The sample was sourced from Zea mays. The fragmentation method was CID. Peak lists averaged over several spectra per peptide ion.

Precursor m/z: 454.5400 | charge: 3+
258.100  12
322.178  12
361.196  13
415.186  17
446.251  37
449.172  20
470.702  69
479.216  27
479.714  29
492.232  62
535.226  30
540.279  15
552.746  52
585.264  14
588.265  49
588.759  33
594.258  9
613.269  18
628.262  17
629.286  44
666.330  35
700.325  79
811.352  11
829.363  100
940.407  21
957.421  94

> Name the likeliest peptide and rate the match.
DAAFQEAHMWR (secure)

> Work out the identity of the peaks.
258.100 = int. QE | 361.196 = y2 | 415.186 = y6++ | 470.702 = y7-NH3++ | 479.216 = y7++ | 479.714 = y7++ isotope | 492.232 = y3 | 552.746 = y8++ | 588.265 = y9++ | 588.759 = y9++ isotope | 629.286 = y4 | 700.325 = y5 | 811.352 = y6-H2O | 829.363 = y6 | 957.421 = y7

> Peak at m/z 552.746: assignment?
The peak at m/z 552.746 belongs to y8++, i.e. the last 8 residues (FQEAHMWR), charge 2+.

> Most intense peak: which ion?
The peak at m/z 829.363 comes from y6, that is, the last 6 residues (EAHMWR), charge 1+.